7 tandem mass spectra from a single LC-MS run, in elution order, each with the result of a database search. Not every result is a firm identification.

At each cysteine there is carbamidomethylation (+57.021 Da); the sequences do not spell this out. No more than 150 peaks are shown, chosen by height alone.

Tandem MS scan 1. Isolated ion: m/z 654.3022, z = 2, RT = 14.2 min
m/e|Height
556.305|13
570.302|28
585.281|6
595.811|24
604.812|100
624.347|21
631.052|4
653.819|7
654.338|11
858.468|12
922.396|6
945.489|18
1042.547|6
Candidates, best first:
  S[+79.9663]PPSPHPSPPAR at M+1, 90%
Calculated mass: 1305.5867 Da
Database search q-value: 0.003
From protein: Centlein (CNTLN, Q9NXG0)
Peak annotations: 570.302 y11 2+, 585.281 b6-H3PO4, 604.812 precursor-H3PO4 2+, 624.347 y6, 858.468 y8, 945.489 y9, 1042.547 y10

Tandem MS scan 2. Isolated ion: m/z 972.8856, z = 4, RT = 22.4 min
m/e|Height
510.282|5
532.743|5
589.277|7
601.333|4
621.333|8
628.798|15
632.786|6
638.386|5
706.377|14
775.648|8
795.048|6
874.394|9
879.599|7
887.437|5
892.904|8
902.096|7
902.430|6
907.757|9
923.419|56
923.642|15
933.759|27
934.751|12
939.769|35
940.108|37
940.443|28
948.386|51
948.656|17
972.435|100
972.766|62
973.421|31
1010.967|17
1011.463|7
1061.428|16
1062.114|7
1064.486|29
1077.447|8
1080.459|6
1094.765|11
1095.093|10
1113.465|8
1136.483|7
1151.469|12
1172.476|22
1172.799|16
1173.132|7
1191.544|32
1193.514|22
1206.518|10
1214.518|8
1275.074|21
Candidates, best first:
  FKPHPS[+79.9663]NM[+15.9949]MSKLSS[+79.9663]EDEEEDEAEDDQSEASGKK at M+1, 10%
  FKPHPSNM[+15.9949]MS[+79.9663]KLSS[+79.9663]EDEEEDEAEDDQSEASGKK at M+1, 10%
  FKPHPS[+79.9663]NM[+15.9949]MSKLS[+79.9663]SEDEEEDEAEDDQSEASGKK at M+1, 10%
  FKPHPSNM[+15.9949]MS[+79.9663]KLS[+79.9663]SEDEEEDEAEDDQSEASGKK at M+1, 10%
  other, 60%
The peaks do not settle the modification site.
Peak annotations for the leading candidate: 510.282 b4, 532.743 y10 2+, 601.333 y6-H2O, 632.786 y12 2+, 706.377 y7, 948.386 y17 2+, 1064.486 y10

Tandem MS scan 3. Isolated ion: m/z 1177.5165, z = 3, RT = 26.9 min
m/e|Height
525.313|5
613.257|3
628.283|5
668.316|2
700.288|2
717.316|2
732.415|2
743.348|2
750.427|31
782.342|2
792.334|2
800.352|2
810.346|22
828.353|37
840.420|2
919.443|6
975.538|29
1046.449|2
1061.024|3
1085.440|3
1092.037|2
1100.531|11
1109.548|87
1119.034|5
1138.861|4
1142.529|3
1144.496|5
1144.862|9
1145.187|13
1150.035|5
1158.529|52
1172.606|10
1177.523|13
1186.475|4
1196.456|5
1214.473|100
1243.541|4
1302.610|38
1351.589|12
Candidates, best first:
  HSSVSDSQPCEPPSVGTEYSQGAS[+79.9663]PQPQHQLK at M+1, 85%
  other, 15%
Calculated mass: 3528.5253 Da
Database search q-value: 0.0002
From protein: Homeobox protein cut-like 1 (CUX1, P39880)
Peak annotations: 525.313 y4, 613.257 b6, 700.288 b7, 743.348 y13 2+, 750.427 y6, 800.352 a8, 810.346 b8-H2O, 828.353 b8, 840.420 y15-H3PO4 2+, 919.443 y17-H3PO4 2+, 975.538 y8, 1061.024 y20-H3PO4 2+, 1085.440 b10, 1109.548 y21-H3PO4 2+, 1142.529 y9, 1150.035 y21-NH3 2+, 1158.529 y21 2+, 1172.606 y11-H3PO4, 1186.475 a11, 1196.456 b11-H2O, 1214.473 b11, 1302.610 y24-H3PO4 2+, 1351.589 y24 2+

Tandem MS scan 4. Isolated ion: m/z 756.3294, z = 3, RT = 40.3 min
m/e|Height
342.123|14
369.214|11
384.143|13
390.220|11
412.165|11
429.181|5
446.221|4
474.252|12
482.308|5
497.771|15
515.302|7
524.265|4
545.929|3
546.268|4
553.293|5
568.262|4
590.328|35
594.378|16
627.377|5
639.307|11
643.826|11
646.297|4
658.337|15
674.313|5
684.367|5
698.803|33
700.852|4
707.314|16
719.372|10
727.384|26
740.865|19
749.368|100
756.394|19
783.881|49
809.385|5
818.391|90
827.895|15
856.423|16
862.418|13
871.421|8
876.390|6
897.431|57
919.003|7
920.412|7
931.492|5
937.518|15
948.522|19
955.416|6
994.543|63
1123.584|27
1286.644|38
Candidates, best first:
  NGGQASSS[+79.9663]PNYEGPLHSLQSR at M+1, 55%
  N[+0.9840]GGQASS[+79.9663]SPNYEGPLHSLQSR, 35%
From protein: Transcription factor 4 (TCF4, P15884)
Peak annotations for the leading candidate: 497.771 y9 2+, 553.293 y10-H2O 2+, 590.328 y5, 643.826 y11 2+, 700.852 y12 2+, 727.384 y6, 740.865 y13-NH3 2+, 749.368 y13 2+, 783.881 y14-H3PO4 2+, 876.390 y15 2+, 937.518 y8, 955.416 y17 2+, 994.543 y9, 1123.584 y10, 1286.644 y11

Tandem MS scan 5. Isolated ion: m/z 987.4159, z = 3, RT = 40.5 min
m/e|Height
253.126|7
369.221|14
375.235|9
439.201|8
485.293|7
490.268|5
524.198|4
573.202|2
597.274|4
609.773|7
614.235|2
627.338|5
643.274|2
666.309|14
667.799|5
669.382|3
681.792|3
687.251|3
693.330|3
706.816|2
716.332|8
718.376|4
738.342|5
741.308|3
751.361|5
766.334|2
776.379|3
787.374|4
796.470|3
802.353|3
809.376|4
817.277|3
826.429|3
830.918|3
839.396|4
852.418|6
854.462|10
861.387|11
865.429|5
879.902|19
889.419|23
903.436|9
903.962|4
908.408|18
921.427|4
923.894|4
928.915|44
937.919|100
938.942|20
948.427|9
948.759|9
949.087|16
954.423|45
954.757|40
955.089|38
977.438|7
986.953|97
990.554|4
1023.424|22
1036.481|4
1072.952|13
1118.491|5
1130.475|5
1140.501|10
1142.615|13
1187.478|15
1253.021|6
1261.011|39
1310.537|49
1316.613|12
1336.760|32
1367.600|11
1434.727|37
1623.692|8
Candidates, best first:
  KLVFDDFCDSSNVS[+79.9663]NKDSSEDDISR at M+1, 85%
  other, 15%
Calculated mass: 2958.2226 Da
From protein: ORC ubiquitin ligase 1 (OBI1, Q5W0B1)
Peak annotations: 375.235 y3, 667.799 y12-H3PO4 2+, 718.376 b6, 861.387 y16-H3PO4 2+, 954.423 precursor-H3PO4 3+, 954.757 precursor-H3PO4 3+ 13C, 955.089 precursor-H3PO4 3+ 13C2, 977.438 b17-H3PO4 2+, 1023.424 y9, 1140.501 b9, 1187.478 y21-H3PO4 2+, 1261.011 y22-H3PO4 2+, 1310.537 y23-H3PO4 2+

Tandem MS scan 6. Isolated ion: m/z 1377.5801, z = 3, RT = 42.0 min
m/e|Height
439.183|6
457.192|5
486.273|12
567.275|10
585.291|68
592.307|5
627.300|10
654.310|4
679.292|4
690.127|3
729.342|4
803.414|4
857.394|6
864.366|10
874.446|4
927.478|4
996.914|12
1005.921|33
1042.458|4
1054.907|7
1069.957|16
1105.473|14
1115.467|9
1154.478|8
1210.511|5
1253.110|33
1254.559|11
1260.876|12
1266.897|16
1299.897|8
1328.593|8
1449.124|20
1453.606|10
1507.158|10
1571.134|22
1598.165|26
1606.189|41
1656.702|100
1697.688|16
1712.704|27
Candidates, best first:
  FSPFLQTAEDNTQDEVAGAPADHHGPS[+79.9663]DEEQGSPPEDK at M+1, 65%
  FSPFLQTAEDN[+0.9840]TQDEVAGAPADHHGPS[+79.9663]DEEQGSPPEDK, 20%
  FSPFLQTAEDNTQ[+0.9840]DEVAGAPADHHGPS[+79.9663]DEEQGSPPEDK, 5%
A deamidated peptide is hard to tell from a heavier isotope of the unmodified one.
From protein: Ras-responsive element-binding protein 1 (RREB1, Q92766)
Peak annotations for the leading candidate: 439.183 int. PPED, 567.275 y5-H2O, 585.291 y5, 592.307 b5, 654.310 y6-H2O, 729.342 y7, 803.414 b7-H2O, 857.394 y8, 864.366 y16-H3PO4 2+, 874.446 b8-H2O, 1005.921 y19-H3PO4 2+, 1054.907 y19 2+, 1069.957 y21-H3PO4 2+, 1105.473 y22-H3PO4 2+, 1115.467 y10, 1154.478 y22 2+, 1453.606 y14-H3PO4, 1606.189 y31-H3PO4 2+, 1656.702 y32-H3PO4 2+

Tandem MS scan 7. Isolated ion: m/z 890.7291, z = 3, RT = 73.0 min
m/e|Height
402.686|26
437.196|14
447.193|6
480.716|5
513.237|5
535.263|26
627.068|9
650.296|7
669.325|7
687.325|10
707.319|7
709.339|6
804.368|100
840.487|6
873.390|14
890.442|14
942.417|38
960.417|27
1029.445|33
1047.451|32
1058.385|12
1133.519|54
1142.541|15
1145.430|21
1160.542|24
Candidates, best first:
  SESGGLGVSM[+15.9949]VEYVLSSS[+79.9663]PGDSCLR at M+1, 90%
Calculated mass: 2668.1398 Da
From protein: Pumilio homolog 1 (PUM1, Q14671)
Peak annotations: 402.686 y7 2+, 437.196 y8-H3PO4 2+, 480.716 y9-H3PO4 2+, 513.237 b6-H2O, 535.263 y4, 650.296 y5, 669.325 b8-H2O, 687.325 b8, 707.319 y6, 804.368 y7, 873.390 y8-H3PO4, 960.417 y9-H3PO4, 1047.451 y10-H3PO4, 1058.385 y9, 1145.430 y10, 1160.542 y11-H3PO4

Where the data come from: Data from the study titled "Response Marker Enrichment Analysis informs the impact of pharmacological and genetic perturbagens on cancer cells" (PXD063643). This sample is of Homo sapiens origin. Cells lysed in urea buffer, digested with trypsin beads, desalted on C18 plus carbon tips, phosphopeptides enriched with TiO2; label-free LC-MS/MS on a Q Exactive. Conditions of this sample: strain: P31/FUJ; material: acute myeloid leukaemia cell line cells; health: acute myeloid leukaemia; treatment: cytarabine; dose: 2 µM; time: 6 h; extract: phosphopeptide enrichment (TiO2). Proteins were cut into peptides with trypsin. MS instrument: Q Exactive.